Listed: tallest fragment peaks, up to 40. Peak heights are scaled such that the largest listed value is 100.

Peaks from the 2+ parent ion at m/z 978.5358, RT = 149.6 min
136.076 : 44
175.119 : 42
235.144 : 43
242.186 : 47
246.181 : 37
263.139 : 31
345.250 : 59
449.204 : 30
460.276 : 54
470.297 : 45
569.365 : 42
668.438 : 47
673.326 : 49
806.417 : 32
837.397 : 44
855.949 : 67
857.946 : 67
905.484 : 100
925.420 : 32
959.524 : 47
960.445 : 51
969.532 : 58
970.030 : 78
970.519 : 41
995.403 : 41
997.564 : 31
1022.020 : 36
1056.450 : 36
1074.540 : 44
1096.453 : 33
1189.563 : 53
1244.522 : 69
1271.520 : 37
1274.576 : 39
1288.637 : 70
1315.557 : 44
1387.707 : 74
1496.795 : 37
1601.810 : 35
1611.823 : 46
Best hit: LKIDVVVDDERVDDVVK
Reliability: 99%
Lower-ranked matches: n/a
Modified residues: none; Elemental formula: C85H146N22O30; Monoisotopic mass: 1955.0575 Da; Mass error: -0.2 ppm; Matched intensity: 61%; Bond coverage: 12 of 16; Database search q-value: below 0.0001
Fragment annotation: 246.181 (y2), 345.250 (y3), 460.276 (y4), 959.524 (y8), 1074.540 (y9), 1189.563 (y10), 1288.637 (y11), 1387.707 (y12), 1601.810 (y14), 857.946 (y15²⁺), 242.186 (b2), 470.297 (b4), 569.365 (b5), 668.438 (b6), 997.564 (b9), 1496.795 (b13), 1611.823 (b14), 806.417 (b14²⁺), 855.949 (b15²⁺), 905.484 (b16²⁺), 969.532 (parent-H2O²⁺), 970.030 (parent-NH3²⁺)

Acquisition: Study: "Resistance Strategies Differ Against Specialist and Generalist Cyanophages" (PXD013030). Sample details: organism: Synechococcus; treatment: uninfected. The protease here was trypsin. Setup: Q Exactive, HCD.